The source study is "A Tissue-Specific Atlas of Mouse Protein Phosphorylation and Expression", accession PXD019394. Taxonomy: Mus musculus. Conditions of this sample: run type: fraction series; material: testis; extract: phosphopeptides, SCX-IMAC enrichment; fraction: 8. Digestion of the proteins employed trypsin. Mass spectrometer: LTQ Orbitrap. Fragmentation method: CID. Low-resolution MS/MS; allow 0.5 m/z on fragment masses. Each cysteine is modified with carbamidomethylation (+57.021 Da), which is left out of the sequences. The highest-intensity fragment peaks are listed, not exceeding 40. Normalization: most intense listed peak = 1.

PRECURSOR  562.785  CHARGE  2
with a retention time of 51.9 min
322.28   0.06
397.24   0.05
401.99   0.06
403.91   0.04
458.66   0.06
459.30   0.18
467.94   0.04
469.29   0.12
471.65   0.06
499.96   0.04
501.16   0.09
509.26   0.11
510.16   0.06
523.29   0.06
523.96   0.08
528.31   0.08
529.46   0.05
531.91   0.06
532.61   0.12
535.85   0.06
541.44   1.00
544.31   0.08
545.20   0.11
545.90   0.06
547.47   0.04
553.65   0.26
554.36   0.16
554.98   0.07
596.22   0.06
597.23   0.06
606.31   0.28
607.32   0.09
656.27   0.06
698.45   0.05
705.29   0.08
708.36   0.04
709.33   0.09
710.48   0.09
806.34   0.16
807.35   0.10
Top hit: [+43.0058]-FQTVHFFR (confidence 85%)
Mods: carbamylation on the N-terminus | Theoretical neutral mass: 1123.5563 Da | Explained intensity: 30% | Cleavages seen: 5 of 7 | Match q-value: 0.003 | From protein: Glyoxalase domain-containing protein 4 (Glod4, Q9CPV4) | Position in protein: 17-24 | Protein's organism: Mus musculus | Neutral mass: 1123.555 Da
Annotation:
ion	m/z
y4	606.31
precursor-H2O(2+)	553.65
y6	806.34
y3	469.29
y6 iso1	807.35
b4-H2O	501.16
y4 iso1	607.32
y5	705.29
y2	322.28
b5	656.27
y6(2+)	403.91